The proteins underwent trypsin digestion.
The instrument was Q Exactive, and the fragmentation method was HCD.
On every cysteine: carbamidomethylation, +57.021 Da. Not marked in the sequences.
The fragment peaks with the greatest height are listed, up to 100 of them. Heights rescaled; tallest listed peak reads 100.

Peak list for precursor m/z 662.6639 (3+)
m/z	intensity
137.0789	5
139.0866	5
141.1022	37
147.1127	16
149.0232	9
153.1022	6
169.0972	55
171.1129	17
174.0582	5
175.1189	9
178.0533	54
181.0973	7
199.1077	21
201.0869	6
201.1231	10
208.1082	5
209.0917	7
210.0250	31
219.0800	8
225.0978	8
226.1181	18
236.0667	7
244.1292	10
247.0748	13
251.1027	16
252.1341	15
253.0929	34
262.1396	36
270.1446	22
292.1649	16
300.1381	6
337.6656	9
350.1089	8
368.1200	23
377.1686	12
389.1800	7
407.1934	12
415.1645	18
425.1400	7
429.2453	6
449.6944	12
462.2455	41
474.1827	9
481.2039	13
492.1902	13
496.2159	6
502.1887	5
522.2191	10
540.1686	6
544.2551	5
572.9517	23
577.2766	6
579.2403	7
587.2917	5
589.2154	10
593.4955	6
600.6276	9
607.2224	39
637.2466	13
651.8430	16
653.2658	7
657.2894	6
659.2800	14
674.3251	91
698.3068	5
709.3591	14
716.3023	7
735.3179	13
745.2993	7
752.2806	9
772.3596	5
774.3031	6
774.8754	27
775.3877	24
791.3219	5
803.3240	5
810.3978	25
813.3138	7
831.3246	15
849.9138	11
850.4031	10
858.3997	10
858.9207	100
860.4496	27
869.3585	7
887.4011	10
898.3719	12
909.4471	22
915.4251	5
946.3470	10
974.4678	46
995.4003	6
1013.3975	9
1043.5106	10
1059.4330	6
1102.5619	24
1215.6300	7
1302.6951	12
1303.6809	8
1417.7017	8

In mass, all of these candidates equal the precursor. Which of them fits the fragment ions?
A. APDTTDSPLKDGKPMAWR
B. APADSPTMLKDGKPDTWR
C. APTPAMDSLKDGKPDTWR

APTPAMDSLKDGKPDTWR (C). A count of matched b and y ions gives 3 for A, 10 for B and 16 for C.

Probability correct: 99%
Fragment annotation: a2 = 141.1022 | b2 = 169.0972 | int PT-CO = 171.1129 | y1 = 175.1189 | int PT-H2O = 181.0973 | int PT = 199.1077 | int SL = 201.1231 | int MD-CO = 219.0800 | int KD = 244.1292 | int MD = 247.0748 | b3-H2O = 252.1341 | b3 = 270.1446 | int PAM = 300.1381 | y5^2 = 337.6656 | int PAMD = 415.1645 | int KDGK = 429.2453 | y3 = 462.2455 | y15^3 = 572.9517 | y4 = 577.2766 | y11^2 = 651.8430 | y5 = 674.3251 | y12^2 = 709.3591 | y13^2 = 774.8754 | y14^2 = 810.3978 | y15-H2O^2 = 849.9138 | y15-NH3^2 = 850.4031 | y15^2 = 858.9207 | y16^2 = 909.4471 | y8 = 974.4678 | y9 = 1102.5619 | y12 = 1417.7017